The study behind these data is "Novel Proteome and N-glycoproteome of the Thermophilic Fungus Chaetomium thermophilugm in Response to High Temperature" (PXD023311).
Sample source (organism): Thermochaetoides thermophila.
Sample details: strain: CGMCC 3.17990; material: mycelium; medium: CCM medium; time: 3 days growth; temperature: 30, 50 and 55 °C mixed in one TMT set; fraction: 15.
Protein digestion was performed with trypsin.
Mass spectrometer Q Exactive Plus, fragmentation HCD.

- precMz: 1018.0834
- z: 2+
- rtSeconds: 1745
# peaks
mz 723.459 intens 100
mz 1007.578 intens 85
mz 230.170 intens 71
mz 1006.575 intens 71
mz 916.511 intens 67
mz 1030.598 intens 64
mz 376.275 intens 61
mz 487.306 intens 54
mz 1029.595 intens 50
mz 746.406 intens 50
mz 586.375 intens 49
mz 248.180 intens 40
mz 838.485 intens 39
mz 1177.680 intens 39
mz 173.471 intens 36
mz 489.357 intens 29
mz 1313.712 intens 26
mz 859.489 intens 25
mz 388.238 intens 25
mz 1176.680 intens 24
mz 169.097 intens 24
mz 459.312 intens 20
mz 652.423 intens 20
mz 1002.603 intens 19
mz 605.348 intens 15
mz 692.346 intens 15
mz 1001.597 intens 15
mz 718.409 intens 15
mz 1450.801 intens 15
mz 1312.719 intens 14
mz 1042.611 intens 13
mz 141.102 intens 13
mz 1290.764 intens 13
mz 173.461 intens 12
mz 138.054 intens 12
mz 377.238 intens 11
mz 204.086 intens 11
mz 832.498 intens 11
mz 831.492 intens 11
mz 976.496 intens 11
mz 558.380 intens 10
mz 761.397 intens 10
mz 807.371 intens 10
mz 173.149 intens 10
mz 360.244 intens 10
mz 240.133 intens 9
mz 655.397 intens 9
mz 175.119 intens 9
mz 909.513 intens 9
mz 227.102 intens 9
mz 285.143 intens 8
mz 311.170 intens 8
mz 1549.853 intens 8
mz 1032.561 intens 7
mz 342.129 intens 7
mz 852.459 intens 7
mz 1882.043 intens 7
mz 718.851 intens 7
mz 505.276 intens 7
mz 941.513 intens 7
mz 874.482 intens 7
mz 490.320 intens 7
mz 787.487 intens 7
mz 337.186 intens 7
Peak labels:
- y4, 723.459
- y7 13C, 1007.578
- intact tag, 230.170
- y7, 1006.575
- b7, 916.511
- b8 13C, 1030.598
- y1, 376.275
- b3, 487.306
- b8, 1029.595
- b5, 746.406
- b4, 586.375
- y5, 838.485
- y2, 489.357
- b6, 859.489
- b2, 388.238
- y9, 1176.680
- internal PA, 169.097
- a3, 459.312
- y3, 652.423
- a8, 1001.597
- a5, 718.409
- b11, 1312.719
- internal PA-CO, 141.102
- a6 13C, 832.498
- a6, 831.492
- a4, 558.380
- a2, 360.244
Peptide: [+229.1629]-GTVVC[+57.0215]IGLPAN[+0.9840]AYLK[+229.1629] (99%)
Formula: C87[13C]8H157N19[15N]2O25S | Share of listed intensity explained: 69% | Bond coverage: 12 of 14 | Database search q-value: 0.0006 | Organism: Chaetomium thermophilum | Observed mass: 2034.152 Da